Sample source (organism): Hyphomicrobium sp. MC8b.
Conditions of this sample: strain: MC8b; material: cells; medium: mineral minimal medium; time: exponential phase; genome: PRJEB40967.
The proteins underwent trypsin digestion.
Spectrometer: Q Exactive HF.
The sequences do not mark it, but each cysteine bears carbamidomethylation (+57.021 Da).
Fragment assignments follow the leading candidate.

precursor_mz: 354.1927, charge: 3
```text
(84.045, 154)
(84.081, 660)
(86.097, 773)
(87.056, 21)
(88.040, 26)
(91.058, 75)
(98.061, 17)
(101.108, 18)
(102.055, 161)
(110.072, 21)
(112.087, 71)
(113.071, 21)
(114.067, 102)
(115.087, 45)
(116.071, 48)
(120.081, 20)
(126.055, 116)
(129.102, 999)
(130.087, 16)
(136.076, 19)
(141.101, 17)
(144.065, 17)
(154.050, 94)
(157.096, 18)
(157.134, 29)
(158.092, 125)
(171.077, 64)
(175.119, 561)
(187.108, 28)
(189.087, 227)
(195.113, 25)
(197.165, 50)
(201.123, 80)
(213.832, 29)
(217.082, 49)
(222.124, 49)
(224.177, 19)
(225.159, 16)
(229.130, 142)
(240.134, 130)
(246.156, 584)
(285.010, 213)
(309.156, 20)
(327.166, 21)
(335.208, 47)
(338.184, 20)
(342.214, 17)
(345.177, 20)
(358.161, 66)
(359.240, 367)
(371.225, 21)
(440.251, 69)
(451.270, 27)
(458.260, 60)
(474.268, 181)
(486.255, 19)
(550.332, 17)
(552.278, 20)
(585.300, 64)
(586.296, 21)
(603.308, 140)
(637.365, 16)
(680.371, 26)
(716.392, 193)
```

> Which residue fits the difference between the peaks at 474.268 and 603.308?
Subtraction gives 129.040, which matches the residue mass of glutamate (E) (129.043).

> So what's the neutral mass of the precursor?
It comes to 1059.556 Da, via (m/z − 1.00728) × 3.

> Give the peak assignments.
175.119,y(1)+ +R
246.156,y(2)+ +A
359.240,y(3)+ +I
474.268,y(4)+ +D
603.308,y(5)+ +E
716.392,y(6)+ +L
217.082,b(2)+ +SE
345.177,b(3)+ +K
458.260,b(4)+ +L
158.092,y(1)-NH3+
229.130,y(2)-NH3+
342.214,y(3)-NH3+
585.300,y(5)-H2O+
327.166,b(3)-H2O+
440.251,b(4)-H2O+
189.087,a(2)+
358.161,int(LED)
486.255,int(KLED)
84.045,imm(E-H2O)
84.081,imm(K-NH3)
86.097,imm(L/I)
88.040,imm(D)
101.108,imm(K)
102.055,imm(E)
112.087,imm(R-NH3)

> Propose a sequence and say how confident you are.
SEKLEDIAR
Confidence: 99%

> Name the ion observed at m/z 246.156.
You are looking at y(2)+ at m/z 246.156, which corresponds to the last 2 residues (AR), charge 1+.

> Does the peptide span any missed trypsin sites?
1, located after K3.